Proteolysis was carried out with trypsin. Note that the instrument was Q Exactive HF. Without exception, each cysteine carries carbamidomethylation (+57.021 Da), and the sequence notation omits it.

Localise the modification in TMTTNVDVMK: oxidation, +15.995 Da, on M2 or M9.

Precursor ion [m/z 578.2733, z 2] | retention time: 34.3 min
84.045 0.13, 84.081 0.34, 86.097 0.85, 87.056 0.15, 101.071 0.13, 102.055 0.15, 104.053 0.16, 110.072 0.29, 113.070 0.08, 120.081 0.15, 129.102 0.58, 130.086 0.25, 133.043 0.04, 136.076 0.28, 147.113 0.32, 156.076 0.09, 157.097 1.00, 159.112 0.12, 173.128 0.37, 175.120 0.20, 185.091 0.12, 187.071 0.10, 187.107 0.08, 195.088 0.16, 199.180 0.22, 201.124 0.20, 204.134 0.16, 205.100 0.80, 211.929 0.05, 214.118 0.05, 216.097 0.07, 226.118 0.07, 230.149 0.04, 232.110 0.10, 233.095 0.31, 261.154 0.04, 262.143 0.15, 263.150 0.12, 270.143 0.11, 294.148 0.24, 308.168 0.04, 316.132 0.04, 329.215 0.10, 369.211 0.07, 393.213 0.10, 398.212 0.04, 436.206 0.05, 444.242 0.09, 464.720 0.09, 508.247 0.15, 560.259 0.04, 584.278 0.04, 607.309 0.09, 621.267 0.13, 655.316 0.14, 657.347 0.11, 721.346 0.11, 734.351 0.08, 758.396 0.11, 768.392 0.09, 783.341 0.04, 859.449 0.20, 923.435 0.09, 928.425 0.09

Modification at M9 explains b2 at 233.095, y2 at 294.148 and y4 at 508.247; modification at M2 does not. The modification is placed on M9, which gives TMTTNVDVM(ox)K.

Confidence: 99%
Explained peaks:
- 84.08: imm K-NH3
- 87.06: imm N
- 104.05: imm M
- 129.10: y1-H2O
- 130.09: y1-NH3
- 147.11: y1
- 205.10: a2
- 230.15: y2-CH4SO
- 233.10: b2
- 294.15: y2
- 316.13: b3-H2O
- 329.22: y3-CH4SO
- 393.21: y3
- 444.24: y4-CH4SO
- 508.25: y4
- 607.31: y5
- 721.35: y6
- 758.40: y7-CH4SO
- 859.45: y8-CH4SO
- 923.44: y8